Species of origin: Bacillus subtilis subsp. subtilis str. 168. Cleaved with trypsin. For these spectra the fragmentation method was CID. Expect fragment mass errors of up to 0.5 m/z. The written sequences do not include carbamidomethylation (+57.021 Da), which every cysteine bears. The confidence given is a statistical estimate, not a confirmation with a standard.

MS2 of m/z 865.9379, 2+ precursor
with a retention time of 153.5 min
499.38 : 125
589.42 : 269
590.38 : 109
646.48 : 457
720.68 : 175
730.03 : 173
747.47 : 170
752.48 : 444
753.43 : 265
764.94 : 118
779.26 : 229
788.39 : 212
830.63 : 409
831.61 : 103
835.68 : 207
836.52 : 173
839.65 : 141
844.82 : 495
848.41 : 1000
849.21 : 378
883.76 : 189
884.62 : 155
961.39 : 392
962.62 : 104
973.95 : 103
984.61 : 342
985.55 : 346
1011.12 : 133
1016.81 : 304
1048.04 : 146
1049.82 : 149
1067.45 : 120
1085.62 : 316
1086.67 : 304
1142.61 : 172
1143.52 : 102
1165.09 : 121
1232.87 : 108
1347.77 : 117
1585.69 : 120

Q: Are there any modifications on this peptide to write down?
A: Yes. Mods: carbamylation on the N-terminus.

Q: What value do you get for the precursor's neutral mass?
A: The neutral mass is 1729.861 Da, from (m/z − 1.00728) × 2.

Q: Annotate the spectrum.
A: [(848.41, "b(7)"), (646.48, "b(5)"), (752.48, "y(6)"), (849.21, "b(7) isotope"), (984.61, "y(8)"), (1085.62, "y(9)"), (589.42, "y(5)"), (753.43, "y(6) isotope"), (1142.61, "b(9)"), (747.47, "b(6)"), (499.38, "b(4)"), (590.38, "y(5) isotope"), (1232.87, "y(10)"), (1143.52, "b(9) isotope")]

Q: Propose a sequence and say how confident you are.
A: (carb)-LVENFTTMYDTILK - 90%

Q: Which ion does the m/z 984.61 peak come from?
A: For m/z 984.61, the assignment is y(8): the last 8 residues (TMYDTILK), charge 1+.

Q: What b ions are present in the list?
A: b4, b5, b6, b7 and b9.